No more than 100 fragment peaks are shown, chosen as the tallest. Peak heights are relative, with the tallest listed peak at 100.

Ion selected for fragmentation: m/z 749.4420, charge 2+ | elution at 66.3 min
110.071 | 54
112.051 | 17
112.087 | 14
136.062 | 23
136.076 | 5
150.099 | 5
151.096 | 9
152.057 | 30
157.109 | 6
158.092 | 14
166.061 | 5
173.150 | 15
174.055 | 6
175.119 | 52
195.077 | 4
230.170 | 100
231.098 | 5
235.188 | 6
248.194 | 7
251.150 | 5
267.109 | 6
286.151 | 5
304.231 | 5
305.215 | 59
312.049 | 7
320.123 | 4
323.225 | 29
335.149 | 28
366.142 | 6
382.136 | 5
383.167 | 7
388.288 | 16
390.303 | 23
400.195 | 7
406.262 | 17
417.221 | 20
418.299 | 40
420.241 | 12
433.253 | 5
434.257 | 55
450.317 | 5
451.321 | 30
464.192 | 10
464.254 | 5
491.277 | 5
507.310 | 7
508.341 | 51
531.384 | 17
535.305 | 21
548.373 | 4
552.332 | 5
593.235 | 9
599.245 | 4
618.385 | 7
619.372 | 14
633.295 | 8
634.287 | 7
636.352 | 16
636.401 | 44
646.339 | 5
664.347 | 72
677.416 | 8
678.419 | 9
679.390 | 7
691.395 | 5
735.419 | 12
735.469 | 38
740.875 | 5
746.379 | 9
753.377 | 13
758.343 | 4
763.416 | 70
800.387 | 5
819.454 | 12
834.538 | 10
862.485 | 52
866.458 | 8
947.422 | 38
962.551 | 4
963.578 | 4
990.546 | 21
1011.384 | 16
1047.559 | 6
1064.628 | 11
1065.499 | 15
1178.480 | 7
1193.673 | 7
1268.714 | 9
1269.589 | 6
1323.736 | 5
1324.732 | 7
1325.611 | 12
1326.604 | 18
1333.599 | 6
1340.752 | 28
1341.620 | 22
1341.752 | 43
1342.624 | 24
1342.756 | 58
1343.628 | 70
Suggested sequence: [TMTpro]-ETEVVQGK[TMTpro] (confident)
Calculated mass: 1496.8696 Da | Precursor mass error: -0.1 ppm | Intensity explained: 35% | Species: Homo sapiens | Observed mass: 1496.869 Da | Stretches of unproven order: none
Fragment annotation: 305.215: whole tag, 406.262: a1, 434.257: b1, 451.321: y1, 507.310: a2, 508.341: y2, 535.305: b2, 618.385: y3-H2O, 619.372: y3-NH3, 636.352: a3, 636.401: y3, 646.339: b3-H2O, 664.347: b3, 735.419: a4, 735.469: y4, 763.416: b4, 834.538: y5, 862.485: b5, 962.551: a6, 963.578: y6, 990.546: b6, 1047.559: b7, 1064.628: y7

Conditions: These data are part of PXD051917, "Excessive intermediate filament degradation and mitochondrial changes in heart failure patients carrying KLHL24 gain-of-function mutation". Biological source: Homo sapiens. For digestion, trypsin was used. Precursors were fragmented using HCD; instrument: Orbitrap Exploris 480.